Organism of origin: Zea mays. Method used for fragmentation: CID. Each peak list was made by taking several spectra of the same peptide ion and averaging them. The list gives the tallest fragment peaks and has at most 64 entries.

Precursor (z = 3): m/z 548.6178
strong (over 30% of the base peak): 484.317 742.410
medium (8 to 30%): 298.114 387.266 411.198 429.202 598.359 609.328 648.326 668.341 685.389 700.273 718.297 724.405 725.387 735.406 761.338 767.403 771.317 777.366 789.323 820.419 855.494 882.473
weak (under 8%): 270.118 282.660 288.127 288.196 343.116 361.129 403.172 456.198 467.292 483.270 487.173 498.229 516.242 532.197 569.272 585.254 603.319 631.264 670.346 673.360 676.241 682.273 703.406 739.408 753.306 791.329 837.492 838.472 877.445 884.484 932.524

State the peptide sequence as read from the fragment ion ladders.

Neutral mass 1642.832 Da (precursor m/z 548.6178, 3+).

y ions: C-terminus first, starting mass water plus a proton (19.018):
y2 288.196: +269.178 = tentatively L/I + R, order unknown
y3 387.266: +99.070 = V
y4 484.317: +97.051 = P
y5 598.359: +114.042 = N
y6 685.389: +87.030 = S
y7 742.410: +57.021 = G
y8 855.494: +113.084 = L/I
Taking the last y ion from MH+ leaves 788.34 = a gap, left open

b ladder from the N-terminus, baseline proton = 1.007:
b? 429.202: +428.195 = a gap, left open
b? 516.242: +87.040 = S
b? 631.264: +115.022 = D
b? 718.297: +87.033 = S
b? 789.323: +71.026 = A

Result: <gap 428.195>SDSALGSNPV<gap 269.178>, incomplete where a mass is shown. I and L are not distinguished.

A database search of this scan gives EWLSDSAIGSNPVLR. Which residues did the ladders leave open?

EWL weighs 428.206, for the gap of 428.195.
LR weighs 269.185, for the gap of 269.178.
Total: 1642.831 Da calculated, 1642.832 Da from the precursor.

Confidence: 0.99
Identified fragments: a2 = 288.127, y2 = 288.196, b2-18 = 298.114, internal-SDSA = 361.129, y3 = 387.266, internal-LSDS = 403.172, b3-18 = 411.198, b3 = 429.202, y4-17 = 467.292, y4 = 484.317, b4-18 = 498.229, b4 = 516.242, y5 = 598.359, b5 = 631.264, y6 = 685.389, b6 = 718.297, y7-18 = 724.405, y7-17 = 725.387, y7 = 742.410, a7 = 761.338, b7-18 = 771.317, b7 = 789.323, y8-17 = 838.472, y8 = 855.494